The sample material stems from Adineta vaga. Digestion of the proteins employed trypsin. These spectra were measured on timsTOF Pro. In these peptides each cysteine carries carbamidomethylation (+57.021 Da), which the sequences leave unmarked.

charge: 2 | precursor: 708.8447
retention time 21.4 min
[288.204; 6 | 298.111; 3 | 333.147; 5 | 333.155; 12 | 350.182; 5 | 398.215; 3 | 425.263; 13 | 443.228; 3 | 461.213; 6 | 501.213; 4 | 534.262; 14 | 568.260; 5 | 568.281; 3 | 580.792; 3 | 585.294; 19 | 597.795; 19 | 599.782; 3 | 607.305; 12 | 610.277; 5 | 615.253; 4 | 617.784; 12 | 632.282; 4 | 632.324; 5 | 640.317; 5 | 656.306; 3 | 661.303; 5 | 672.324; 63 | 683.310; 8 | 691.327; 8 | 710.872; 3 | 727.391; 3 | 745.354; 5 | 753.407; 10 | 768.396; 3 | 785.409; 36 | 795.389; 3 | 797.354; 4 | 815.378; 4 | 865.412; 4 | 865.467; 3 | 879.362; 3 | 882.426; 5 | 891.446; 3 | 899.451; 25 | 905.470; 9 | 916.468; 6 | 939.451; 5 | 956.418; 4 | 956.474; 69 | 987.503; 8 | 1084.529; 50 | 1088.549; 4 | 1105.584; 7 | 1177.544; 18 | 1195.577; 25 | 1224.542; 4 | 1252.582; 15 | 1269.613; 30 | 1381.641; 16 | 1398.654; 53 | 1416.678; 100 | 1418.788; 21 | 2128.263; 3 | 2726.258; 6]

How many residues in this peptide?
Residues: 12.

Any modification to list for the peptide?
Nope.

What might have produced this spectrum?
FGQQGNLSCHLR
Confidence: very high, 99%

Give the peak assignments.
288.204 [y2]; 425.263 [y3]; 585.294 [y4]; 672.324 [y5]; 785.409 [y6]; 899.451 [y7]; 956.474 [y8]; 1084.529 [y9]; 1269.613 [y11]; 333.155 [b3]; 461.213 [b4]; 632.282 [b6]; 745.354 [b7]; 568.260 [y4-NH3]; 882.426 [y7-NH3]; 939.451 [y8-NH3]; 534.262 [y9-NH3++]; 1195.577 [y10-NH3]; 597.795 [y10-H2O++]; 1252.582 [y11-NH3]; 501.213 [b5-NH3]; 615.253 [b6-NH3]; 815.378 [b8-NH3]; 1224.542 [b11-H2O]; 1416.678 [precursor]

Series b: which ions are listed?
b3, b4, b6 and b7.

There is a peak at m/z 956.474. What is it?
Ion: y8. m/z: 956.474. Corresponds to the last 8 residues (GNLSCHLR), charge 1+.

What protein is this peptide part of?
C2H2-type domain-containing protein (EDS130_LOCUS16820, A0A814JL38, Adineta ricciae), residues 732 to 743; the same sequence is also encoded elsewhere (other genes: 17).